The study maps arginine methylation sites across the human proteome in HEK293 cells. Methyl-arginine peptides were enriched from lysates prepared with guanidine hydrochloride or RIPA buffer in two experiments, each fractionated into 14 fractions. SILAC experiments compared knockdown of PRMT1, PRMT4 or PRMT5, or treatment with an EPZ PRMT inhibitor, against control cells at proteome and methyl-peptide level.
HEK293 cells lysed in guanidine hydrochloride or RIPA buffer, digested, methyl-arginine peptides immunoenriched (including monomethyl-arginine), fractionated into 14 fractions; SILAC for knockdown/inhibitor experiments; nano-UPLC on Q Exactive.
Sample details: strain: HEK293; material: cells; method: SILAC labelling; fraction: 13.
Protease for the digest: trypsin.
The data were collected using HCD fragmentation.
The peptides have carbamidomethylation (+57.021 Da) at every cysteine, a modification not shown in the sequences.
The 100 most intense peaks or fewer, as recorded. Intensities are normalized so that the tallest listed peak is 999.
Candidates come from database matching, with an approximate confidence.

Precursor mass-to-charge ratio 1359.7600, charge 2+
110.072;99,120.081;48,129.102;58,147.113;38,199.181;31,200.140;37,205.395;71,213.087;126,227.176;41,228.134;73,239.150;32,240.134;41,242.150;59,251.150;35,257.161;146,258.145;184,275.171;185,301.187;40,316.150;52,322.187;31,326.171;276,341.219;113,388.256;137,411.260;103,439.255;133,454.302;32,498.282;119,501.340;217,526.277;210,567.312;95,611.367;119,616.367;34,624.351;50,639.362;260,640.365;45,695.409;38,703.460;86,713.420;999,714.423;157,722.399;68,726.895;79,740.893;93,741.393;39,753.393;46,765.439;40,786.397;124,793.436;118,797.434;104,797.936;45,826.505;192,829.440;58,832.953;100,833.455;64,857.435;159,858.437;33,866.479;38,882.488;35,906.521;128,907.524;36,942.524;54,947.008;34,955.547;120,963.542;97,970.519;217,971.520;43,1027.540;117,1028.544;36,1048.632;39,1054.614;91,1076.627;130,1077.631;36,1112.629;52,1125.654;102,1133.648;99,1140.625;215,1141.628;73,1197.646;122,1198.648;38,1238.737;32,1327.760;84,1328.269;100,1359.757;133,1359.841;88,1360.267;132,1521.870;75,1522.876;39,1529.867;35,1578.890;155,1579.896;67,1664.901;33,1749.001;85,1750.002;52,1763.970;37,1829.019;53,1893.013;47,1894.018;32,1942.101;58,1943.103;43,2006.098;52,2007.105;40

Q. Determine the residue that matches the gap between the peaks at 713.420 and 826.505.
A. The observed gap, 113.085, agrees with the residue mass of leucine or isoleucine (L/I), 113.084.

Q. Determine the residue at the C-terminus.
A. Lysine, K.

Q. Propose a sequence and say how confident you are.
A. FGLAHLM[+15.9949]ALGLGPWLAVEIPDLIQK
Confidence in the match: 99%

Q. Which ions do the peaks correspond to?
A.
147.113  y1 +K
275.171  y2 +Q
388.256  y3 +I
501.340  y4 +L
616.367  y5 +D
713.420  y6 +P
826.505  y7 +I
955.547  y8 +E
1054.614  y9 +V
1125.654  y10 +A
1238.737  y11 +L
1521.870  y13 +PW
1578.890  y14 +G
1749.001  y16 +GL
526.277  b5
639.362  b6 +L
786.397  b7 +M[+15.9949]
857.435  b8 +A
970.519  b9 +L
1027.540  b10 +G
1140.625  b11 +L
1197.646  b12 +G
740.893  b14²⁺ +PW
797.434  b15²⁺ +L
1664.901  b16 +A
832.953  b16²⁺
1763.970  b17 +V
882.488  b17²⁺
1893.013  b18 +E
947.008  b18²⁺
2006.098  b19 +I
129.102  y1-H2O
257.161  y2-H2O
258.145  y2-NH3
695.409  y6-H2O
722.399  b7-CH4SO
793.436  b8-CH4SO
906.521  b9-CH4SO
963.542  b10-CH4SO
1076.627  b11-CH4SO
1133.648  b12-CH4SO
1529.867  b15-CH4SO
1829.019  b18-CH4SO
1942.101  b19-CH4SO
498.282  a5
611.367  a6
829.440  a8
942.524  a9
1112.629  a11
1327.760  parent-CH4SO²⁺
1359.757  parent²⁺
199.181  internal LI-CO
213.087  internal PD
227.176  internal LI
228.134  internal GLG
242.150  internal IQ
251.150  internal HL
322.187  internal LAH
326.171  internal IPD
341.219  internal LGLG
439.255  internal VEIP
567.312  internal PDLIQ
110.072  H immonium
120.081  F immonium
640.365  b6 13C
714.423  y6 13C
741.393  b14²⁺ 13C
797.936  b15²⁺ 13C
833.455  b16²⁺ 13C
858.437  b8 13C
907.524  b9-CH4SO 13C
971.520  b9 13C
1028.544  b10 13C
1077.631  b11-CH4SO 13C
1141.628  b11 13C
1198.648  b12 13C
1328.269  parent-CH4SO²⁺ 13C
1360.267  parent²⁺ 13C
1522.876  y13 13C
1579.896  y14 13C
1750.002  y16 13C
1894.018  b18 13C
1943.103  b19-CH4SO 13C
2007.105  b19 13C

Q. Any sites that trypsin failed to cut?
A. The peptide contains none.